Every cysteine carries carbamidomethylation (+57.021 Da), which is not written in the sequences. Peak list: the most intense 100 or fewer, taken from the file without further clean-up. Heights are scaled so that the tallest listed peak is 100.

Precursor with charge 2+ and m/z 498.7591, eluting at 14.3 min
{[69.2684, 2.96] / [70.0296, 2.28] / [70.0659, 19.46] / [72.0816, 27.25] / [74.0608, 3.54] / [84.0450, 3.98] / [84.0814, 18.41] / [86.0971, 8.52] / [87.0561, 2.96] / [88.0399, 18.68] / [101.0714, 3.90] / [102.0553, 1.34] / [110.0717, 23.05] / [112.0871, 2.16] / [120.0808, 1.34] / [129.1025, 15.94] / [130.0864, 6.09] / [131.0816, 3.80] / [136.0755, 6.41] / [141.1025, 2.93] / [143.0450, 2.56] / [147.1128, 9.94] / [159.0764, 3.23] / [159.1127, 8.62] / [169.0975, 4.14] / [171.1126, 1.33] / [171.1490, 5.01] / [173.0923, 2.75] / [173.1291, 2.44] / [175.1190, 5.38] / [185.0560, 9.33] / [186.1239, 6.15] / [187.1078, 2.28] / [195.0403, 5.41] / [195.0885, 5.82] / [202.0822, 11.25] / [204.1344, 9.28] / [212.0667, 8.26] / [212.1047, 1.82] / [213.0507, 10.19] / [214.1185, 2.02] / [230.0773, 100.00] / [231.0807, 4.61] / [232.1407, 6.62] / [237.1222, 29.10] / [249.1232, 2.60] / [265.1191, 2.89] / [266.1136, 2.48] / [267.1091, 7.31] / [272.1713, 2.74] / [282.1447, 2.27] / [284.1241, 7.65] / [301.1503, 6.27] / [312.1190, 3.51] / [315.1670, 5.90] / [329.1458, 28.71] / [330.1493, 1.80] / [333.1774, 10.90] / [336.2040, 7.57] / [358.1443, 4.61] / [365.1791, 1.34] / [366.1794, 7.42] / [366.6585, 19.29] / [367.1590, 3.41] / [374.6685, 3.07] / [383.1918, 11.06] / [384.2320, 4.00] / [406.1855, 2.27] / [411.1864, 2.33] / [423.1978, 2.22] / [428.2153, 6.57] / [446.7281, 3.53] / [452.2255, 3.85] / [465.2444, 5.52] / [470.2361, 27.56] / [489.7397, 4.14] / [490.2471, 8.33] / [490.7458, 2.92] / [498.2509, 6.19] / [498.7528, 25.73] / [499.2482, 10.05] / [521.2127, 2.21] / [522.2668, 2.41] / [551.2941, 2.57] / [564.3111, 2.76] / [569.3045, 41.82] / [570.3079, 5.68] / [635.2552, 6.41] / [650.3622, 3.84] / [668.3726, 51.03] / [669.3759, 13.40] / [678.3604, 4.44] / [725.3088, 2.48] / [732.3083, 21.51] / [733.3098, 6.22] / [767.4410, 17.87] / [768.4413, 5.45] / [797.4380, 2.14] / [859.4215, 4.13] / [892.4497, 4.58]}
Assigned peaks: 147.1128 -> y1 +K, 204.1344 -> y2 +G, 333.1774 -> y3 +E, 470.2361 -> y4 +H, 569.3045 -> y5 +V, 668.3726 -> y6 +V, 767.4410 -> y7 +V, 230.0773 -> b2 +DN, 329.1458 -> b3 +V, 428.2153 -> b4 +V, 129.1025 -> y1-18, 130.0864 -> y1-17, 186.1239 -> y2-18, 187.1078 -> y2-17, 315.1670 -> y3-18, 452.2255 -> y4-18, 551.2941 -> y5-18, 650.3622 -> y6-18, 212.0667 -> b2-18, 213.0507 -> b2-17, 312.1190 -> b3-17, 411.1864 -> b4-17, 88.0399 -> a1, 202.0822 -> a2, 301.1503 -> a3, 490.2471 -> prec-17(2+), 214.1185 -> int NV, 267.1091 -> int HE, 336.2040 -> int VVH, 366.1794 -> int VHE, 423.1978 -> int VHEG, 465.2444 -> int VVHE, 72.0816 -> immonium V, 84.0450 -> immonium E-18, 84.0814 -> immonium K-17, 87.0561 -> immonium N, 102.0553 -> immonium E, 110.0717 -> immonium H, 231.0807 -> b2+i, 330.1493 -> b3+i, 490.7458 -> prec-17(2+)+i, 570.3079 -> y5+i, 669.3759 -> y6+i, 768.4413 -> y7+i
Candidate: DNVVVHEGK, probability 99%
Monoisotopic mass: 995.5036 Da
Neutral mass: 995.504 Da
Another precursor seems to contribute: TYPNDCAR/2 at m/z 498.71, with 175.1190 -> y1, 265.1191 -> b2, 406.1855 -> y3, 521.2127 -> y4, 635.2552 -> y5, 732.3083 -> y6

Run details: Material from Methylocystis hydrogenophila was analysed. Conditions of this sample: strain: SC2; material: cells. Protein digestion was performed with trypsin. The instrument in this experiment was Q Exactive.